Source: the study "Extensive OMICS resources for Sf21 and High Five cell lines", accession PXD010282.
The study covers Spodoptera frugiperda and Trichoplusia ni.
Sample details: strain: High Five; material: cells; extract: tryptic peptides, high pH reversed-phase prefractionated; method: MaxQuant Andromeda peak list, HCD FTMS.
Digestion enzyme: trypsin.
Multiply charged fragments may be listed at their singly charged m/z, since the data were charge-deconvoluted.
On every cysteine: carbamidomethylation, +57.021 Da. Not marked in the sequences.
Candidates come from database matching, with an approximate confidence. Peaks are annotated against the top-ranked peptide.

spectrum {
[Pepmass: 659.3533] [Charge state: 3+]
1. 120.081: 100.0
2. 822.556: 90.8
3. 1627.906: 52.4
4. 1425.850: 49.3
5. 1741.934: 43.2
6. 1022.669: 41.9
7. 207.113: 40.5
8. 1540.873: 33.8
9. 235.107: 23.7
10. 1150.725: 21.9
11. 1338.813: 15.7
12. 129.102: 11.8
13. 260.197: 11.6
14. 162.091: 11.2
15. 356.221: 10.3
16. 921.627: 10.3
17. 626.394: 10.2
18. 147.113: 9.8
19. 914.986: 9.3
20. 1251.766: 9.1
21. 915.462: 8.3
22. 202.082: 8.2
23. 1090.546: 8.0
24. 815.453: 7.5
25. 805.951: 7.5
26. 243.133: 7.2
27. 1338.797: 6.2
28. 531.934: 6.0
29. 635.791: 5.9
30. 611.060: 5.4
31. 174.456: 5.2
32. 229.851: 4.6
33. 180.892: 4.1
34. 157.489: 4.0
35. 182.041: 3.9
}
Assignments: 147.113 is y1 | 260.197 is y2 | 822.556 is y7 | 921.627 is y8 | 1022.669 is y9 | 1150.725 is y10 | 1251.766 is y11 | 626.394 is y11²⁺ | 1338.813 is y12 | 1425.850 is y13 | 1540.873 is y14 | 1627.906 is y15 | 1741.934 is y16 | 914.986 is y17²⁺ | 235.107 is b2 | 915.462 is b17²⁺ | 129.102 is y1-H2O | 805.951 is y15-NH3²⁺ | 207.113 is a2 | 202.082 is int(SN) | 120.081 is F immonium
Match: FSNSN[+0.9840]SSTQTVPRPVILK
Conf.: 65%
Alternatives: FSN[+0.9840]SNSSTQTVPRPVILK 30%
The site of the modification is ambiguous.
From protein: Origin recognition complex subunit 4 (LOC113504114, A0A7E5WMR3); Location: 402-419